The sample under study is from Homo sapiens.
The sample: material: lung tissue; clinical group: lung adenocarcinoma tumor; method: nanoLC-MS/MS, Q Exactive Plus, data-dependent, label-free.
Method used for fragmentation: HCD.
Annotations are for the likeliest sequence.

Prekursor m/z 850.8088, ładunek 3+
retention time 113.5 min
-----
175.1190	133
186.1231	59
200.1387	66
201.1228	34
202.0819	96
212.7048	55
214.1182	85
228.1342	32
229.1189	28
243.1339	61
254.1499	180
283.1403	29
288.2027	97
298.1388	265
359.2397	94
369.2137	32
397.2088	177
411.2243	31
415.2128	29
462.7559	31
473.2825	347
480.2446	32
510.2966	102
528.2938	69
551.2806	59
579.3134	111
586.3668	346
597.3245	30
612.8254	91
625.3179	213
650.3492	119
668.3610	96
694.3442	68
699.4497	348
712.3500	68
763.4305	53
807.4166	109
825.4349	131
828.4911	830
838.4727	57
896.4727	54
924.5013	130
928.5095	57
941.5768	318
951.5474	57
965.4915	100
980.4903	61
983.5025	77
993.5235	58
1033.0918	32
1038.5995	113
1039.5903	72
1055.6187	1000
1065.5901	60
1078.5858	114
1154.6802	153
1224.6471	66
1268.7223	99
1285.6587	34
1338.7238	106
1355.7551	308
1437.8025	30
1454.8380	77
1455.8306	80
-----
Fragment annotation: 175.1190 is y1 | 186.1231 is internal-NV-CO | 200.1387 is internal-NI-CO | 201.1228 is internal-SL | 202.0819 is internal-SN | 214.1182 is internal-NV | 228.1342 is internal-NI | 229.1189 is internal-EV | 243.1339 is internal-IE | 254.1499 is b3-H2O | 288.2027 is y2 | 298.1388 is internal-PAE | 359.2397 is y3 | 369.2137 is b4 | 397.2088 is internal-PAEV | 411.2243 is internal-LPAE | 473.2825 is y4 | 551.2806 is b6-H2O | 586.3668 is y5 | 625.3179 is internal-PAEVLD | 650.3492 is b7-H2O | 668.3610 is b7 | 699.4497 is y6 | 763.4305 is b8-H2O | 828.4911 is y7 | 896.4727 is b9 | 941.5768 is y8 | 965.4915 is b10-H2O | 983.5025 is b10 | 1038.5995 is y9-NH3 | 1055.6187 is y9 | 1078.5858 is b11-H2O | 1154.6802 is y10 | 1268.7223 is y11 | 1355.7551 is y12 | 1437.8025 is y13-NH3 | 1454.8380 is y13 | 1455.8306 is y13+i
Sequence: ASLPAEVLDSLVSNVNIELLNALR 0.99
Molecular formula: C112H192N30O37 | Monoisotopic mass: 2549.4065 Da | Error: -0.7 ppm | Bond coverage: 17 of 23 | Source protein: Transforming growth factor-beta-induced protein ig-h3 (TGFBI, Q15582) | Organism: Homo sapiens | Measured neutral mass: 2549.405 Da | Order not fixed by the main ion series: A1-P4, A5-V7, L8-D9